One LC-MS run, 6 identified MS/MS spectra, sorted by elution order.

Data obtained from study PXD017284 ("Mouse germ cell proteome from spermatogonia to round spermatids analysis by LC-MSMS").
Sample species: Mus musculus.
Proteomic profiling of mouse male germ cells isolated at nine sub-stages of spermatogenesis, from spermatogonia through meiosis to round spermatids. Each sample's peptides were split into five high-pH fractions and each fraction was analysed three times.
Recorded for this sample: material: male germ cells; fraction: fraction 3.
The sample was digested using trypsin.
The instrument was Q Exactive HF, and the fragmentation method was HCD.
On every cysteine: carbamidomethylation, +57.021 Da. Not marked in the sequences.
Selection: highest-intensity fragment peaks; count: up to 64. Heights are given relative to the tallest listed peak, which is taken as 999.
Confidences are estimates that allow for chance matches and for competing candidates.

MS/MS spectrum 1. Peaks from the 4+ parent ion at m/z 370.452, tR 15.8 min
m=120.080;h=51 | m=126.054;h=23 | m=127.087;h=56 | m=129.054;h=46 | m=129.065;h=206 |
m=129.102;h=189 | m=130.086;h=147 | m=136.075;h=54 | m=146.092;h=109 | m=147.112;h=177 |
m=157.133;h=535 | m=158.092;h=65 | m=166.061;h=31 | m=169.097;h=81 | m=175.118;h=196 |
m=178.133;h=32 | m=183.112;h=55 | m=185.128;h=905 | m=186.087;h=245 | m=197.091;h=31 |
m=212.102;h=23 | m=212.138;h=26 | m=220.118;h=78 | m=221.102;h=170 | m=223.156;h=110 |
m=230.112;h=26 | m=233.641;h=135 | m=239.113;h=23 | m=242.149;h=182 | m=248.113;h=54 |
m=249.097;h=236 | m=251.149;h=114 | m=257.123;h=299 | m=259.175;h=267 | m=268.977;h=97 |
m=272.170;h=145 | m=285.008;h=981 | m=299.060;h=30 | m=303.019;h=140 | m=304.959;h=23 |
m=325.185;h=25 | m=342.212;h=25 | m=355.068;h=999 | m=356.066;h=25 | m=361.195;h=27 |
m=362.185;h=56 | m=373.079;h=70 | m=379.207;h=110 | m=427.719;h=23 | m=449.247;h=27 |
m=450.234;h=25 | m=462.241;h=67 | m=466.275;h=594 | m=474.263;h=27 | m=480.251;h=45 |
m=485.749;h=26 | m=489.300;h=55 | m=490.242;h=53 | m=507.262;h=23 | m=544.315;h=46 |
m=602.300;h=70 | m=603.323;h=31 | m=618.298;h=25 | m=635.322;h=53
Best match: LQHIQQQHPPPR
Chance of being right: 0.90
Calculated mass: 1477.7902 Da | Observed mass: 1477.779 Da
Labelled peaks:
y1-NH3	158.092
y1	175.118
y4 2+	233.641
b2	242.149
y2	272.170
b3-H2O	361.195
b3	379.207
y4-NH3	449.247
y4	466.275
y8-NH3 2+	485.749
b8 2+	507.262
b5-NH3	603.323

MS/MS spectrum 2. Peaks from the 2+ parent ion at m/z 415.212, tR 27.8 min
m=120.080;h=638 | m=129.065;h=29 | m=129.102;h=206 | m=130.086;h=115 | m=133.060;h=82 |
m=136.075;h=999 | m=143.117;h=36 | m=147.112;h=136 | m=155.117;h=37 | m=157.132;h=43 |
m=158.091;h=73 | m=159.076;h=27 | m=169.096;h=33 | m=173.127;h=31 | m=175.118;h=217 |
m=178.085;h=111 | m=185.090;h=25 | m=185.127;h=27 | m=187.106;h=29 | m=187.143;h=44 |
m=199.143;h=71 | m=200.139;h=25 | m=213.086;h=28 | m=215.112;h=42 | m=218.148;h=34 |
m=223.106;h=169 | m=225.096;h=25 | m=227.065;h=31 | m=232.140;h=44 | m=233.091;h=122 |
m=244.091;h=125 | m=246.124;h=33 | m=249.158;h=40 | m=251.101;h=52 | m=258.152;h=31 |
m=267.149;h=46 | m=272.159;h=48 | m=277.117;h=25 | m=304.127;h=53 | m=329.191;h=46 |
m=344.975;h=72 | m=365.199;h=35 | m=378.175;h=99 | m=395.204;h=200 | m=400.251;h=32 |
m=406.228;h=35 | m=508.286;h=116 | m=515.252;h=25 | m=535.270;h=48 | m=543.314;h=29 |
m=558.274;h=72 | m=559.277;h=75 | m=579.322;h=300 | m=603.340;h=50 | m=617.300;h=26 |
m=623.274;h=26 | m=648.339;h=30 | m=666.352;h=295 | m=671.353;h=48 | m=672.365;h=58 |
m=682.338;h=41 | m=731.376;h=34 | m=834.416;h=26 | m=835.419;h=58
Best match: YSAIYGR
Chance of being right: 0.99
Calculated mass: 828.4130 Da | Observed mass: 828.409 Da
Labelled peaks:
imm(Y)	136.075
int AI-CO	157.132
y1-NH3	158.091
int SA	159.076
y1	175.118
int AI	185.127
y2-NH3	215.112
a2	223.106
y2	232.140
b2-H2O	233.091
b2	251.101
int SAI	272.159
b3-H2O	304.127
y3-NH3	378.175
y3	395.204
y4	508.286
y5	579.322
y6-H2O	648.339
y6	666.352

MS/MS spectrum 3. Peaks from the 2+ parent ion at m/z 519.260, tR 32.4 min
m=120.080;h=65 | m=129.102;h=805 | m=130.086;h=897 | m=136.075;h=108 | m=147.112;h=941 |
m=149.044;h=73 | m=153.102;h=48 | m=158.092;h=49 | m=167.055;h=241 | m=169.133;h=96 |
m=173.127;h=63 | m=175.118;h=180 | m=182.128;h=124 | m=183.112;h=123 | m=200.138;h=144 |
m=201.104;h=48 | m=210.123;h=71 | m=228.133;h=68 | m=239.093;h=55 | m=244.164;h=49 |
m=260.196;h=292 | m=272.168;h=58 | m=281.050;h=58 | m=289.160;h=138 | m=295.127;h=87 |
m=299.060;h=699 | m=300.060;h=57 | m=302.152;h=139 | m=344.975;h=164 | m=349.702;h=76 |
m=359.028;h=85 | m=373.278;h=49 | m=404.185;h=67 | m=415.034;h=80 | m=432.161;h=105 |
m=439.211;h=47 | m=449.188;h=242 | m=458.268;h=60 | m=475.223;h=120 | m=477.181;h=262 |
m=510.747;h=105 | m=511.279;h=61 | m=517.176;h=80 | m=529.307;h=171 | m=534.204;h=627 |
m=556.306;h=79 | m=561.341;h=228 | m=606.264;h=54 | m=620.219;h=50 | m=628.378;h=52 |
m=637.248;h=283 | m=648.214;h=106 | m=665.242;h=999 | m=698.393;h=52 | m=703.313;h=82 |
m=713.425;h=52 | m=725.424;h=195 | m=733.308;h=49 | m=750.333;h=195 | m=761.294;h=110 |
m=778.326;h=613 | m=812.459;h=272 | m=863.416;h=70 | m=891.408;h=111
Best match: (pyro)-QNNHGMLLK
Chance of being right: 0.99
Calculated mass: 1036.5124 Da | Observed mass: 1036.505 Da
Labelled peaks:
y1-H2O	129.102
y1-NH3	130.086
y1	147.112
b4 2+	239.093
y2	260.196
int GML	302.152
y6 2+	349.702
y3	373.278
int HGML	439.211
a4	449.188
b4	477.181
precursor-NH3 2+	510.747
b5-NH3	517.176
b5	534.204
y5	561.341
a6	637.248
b6-NH3	648.214
b6	665.242
y6	698.393
a7	750.333
b7-NH3	761.294
b7	778.326
a8	863.416
b8	891.408

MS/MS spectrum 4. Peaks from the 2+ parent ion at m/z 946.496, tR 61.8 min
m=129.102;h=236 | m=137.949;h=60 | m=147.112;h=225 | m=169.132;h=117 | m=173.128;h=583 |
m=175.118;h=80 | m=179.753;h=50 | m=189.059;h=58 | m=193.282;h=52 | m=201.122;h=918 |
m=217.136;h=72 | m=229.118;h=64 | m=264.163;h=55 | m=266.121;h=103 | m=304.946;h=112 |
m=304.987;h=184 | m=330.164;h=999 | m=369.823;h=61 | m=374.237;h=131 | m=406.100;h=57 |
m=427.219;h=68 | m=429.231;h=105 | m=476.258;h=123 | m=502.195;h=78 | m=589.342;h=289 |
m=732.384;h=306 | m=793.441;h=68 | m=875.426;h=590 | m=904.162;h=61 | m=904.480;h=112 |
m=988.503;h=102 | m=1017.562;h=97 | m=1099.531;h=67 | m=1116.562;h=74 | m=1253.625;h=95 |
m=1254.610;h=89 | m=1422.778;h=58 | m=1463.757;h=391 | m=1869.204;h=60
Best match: TVEVPIHQLPASMDNLK
Chance of being right: 0.99
Calculated mass: 1890.9873 Da | Observed mass: 1890.977 Da
Labelled peaks:
y1-H2O	129.102
y1	147.112
a2	173.128
b2	201.122
int VE	229.118
int HQ	266.121
b3	330.164
y3	374.237
b4	429.231
int PIHQ	476.258
int PASMD	502.195
int PIHQL	589.342
y13 2+	732.384
y8	875.426
b8	904.480
y9	988.503
b9	1017.562
y10-NH3	1099.531
y10	1116.562
y11	1253.625
y13	1463.757

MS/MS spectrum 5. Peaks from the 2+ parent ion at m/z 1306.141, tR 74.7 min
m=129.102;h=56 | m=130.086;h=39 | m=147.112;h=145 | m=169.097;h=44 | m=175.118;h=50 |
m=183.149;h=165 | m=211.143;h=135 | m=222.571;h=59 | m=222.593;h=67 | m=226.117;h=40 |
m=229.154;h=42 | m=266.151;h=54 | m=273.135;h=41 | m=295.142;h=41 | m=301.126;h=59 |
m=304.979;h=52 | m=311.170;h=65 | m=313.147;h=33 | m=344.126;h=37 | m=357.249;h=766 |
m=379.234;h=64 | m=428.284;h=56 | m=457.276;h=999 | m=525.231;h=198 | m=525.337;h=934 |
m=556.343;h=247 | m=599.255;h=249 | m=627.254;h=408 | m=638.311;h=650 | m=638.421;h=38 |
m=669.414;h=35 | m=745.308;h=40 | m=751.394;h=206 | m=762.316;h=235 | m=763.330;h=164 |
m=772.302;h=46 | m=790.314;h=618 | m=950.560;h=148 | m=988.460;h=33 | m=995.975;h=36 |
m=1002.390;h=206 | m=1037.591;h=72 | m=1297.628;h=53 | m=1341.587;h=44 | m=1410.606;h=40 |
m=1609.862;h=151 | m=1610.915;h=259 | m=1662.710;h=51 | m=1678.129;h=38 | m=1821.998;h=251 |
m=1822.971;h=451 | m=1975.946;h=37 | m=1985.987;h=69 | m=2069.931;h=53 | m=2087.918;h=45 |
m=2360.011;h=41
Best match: MTEQHYPDPIQSFSPQSIPAPLK
Chance of being right: 0.90
Calculated mass: 2610.2788 Da | Observed mass: 2610.267 Da
Labelled peaks:
y1-H2O	129.102
y1-NH3	130.086
y1	147.112
int PA	169.097
int PI-CO	183.149
int PI	211.143
int PQ	226.117
int PAP	266.151
int HY-CO	273.135
int HY	301.126
int SPQ	313.147
b3-H2O	344.126
y3	357.249
int IPAP	379.234
y4	428.284
y5	525.337
a5	599.255
b5	627.254
int PDPIQS	638.311
y6	638.421
a6	762.316
b6-H2O	772.302
b6	790.314
y9	950.560
b8	1002.390
y10	1037.591
precursor-NH3 2+	1297.628
b12-NH3	1410.606
b18-NH3	2069.931

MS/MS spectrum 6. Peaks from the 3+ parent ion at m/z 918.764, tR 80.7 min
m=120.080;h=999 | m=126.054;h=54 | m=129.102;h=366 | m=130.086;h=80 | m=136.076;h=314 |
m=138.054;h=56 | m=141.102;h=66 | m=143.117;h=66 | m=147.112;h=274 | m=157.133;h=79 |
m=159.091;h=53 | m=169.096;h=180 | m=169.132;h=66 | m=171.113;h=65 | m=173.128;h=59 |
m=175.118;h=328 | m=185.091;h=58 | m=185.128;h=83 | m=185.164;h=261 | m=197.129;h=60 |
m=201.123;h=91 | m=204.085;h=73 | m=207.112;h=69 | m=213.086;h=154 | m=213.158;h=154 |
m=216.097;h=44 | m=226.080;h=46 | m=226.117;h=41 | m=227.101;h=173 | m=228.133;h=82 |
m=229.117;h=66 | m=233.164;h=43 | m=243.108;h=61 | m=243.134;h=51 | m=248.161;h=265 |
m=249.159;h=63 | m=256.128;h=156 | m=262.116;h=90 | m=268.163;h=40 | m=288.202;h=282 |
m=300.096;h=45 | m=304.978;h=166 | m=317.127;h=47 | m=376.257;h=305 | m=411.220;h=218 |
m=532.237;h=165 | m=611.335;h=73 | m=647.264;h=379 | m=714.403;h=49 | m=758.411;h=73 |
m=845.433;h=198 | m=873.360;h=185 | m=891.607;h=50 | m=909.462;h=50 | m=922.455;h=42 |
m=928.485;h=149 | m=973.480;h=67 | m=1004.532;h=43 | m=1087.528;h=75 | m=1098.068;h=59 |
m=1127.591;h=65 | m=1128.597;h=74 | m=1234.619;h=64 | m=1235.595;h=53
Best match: LVPASFEDPEFNSSFNQSFSLYTK
Chance of being right: 0.90
Calculated mass: 2753.2861 Da | Observed mass: 2753.270 Da
Labelled peaks:
imm(F)	120.080
y1-H2O	129.102
y1-NH3	130.086
imm(Y)	136.076
y1	147.112
a2	185.164
b2	213.158
y2	248.161
int PAS	256.128
int VPA	268.163
y3	411.220
int PASFE	532.237
y5	611.335
int PASFED	647.264
y6	758.411
y7	845.433
y8	973.480
y9	1087.528
y10	1234.619